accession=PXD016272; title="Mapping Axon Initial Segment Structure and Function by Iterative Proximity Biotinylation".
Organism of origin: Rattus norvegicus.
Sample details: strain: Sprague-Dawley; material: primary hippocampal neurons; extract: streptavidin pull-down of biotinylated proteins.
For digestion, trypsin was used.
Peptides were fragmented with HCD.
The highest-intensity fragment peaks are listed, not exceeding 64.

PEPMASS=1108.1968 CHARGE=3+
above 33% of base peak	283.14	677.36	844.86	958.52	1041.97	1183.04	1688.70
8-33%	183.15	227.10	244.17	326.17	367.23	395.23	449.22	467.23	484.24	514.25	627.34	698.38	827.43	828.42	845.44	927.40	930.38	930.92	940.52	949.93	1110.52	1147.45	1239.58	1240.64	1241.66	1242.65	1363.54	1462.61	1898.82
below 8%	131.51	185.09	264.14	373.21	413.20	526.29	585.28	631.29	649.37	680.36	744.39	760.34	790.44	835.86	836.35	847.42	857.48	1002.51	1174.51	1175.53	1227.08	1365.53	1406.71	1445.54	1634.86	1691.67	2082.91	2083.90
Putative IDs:
1. TPDSLIAFIPGQPSPIPEVSEEEEEEEEPK	99%
Modified residues: none
Elemental formula: C146H224N32O56
Share of listed intensity explained: 75%
Bonds covered: 15 of 29
Species: Rattus norvegicus
Order not shown by the fragments: T1-L5, P10-Q12, P13-S14, P15-I16, P17-E18, S20-E21, P29-K30
Identified fragments:
* 185.09 = int PS
* 227.10 = int PE
* 244.17 = y2
* 283.14 = int PGQ
* 326.17 = int PEV
* 373.21 = y3
* 395.23 = int PSPI
* 413.20 = int PDSL
* 467.23 = int PGQPS
* 484.24 = y4-18
* 514.25 = b5
* 526.29 = int PDSLI
* 627.34 = b6
* 631.29 = y5
* 680.36 = b7-18
* 698.38 = b7
* 760.34 = y6
* 827.43 = b8-18
* 835.86 = y14-18(2+)
* 836.35 = y14-17(2+)
* 844.86 = y14(2+)
* 845.44 = b8
* 940.52 = b9-18
* 949.93 = y16(2+)
* 958.52 = b9
* 1041.97 = y18(2+)
* 1147.45 = y9
* 1174.51 = y21-17(2+)
* 1183.04 = y21(2+)
* 1239.58 = y22(2+)
* 1240.64 = b12
* 1363.54 = y11
* 1406.71 = b14-18
* 1462.61 = y12
* 1634.86 = b16
* 1688.70 = y14
* 1898.82 = y16
* 2082.91 = y18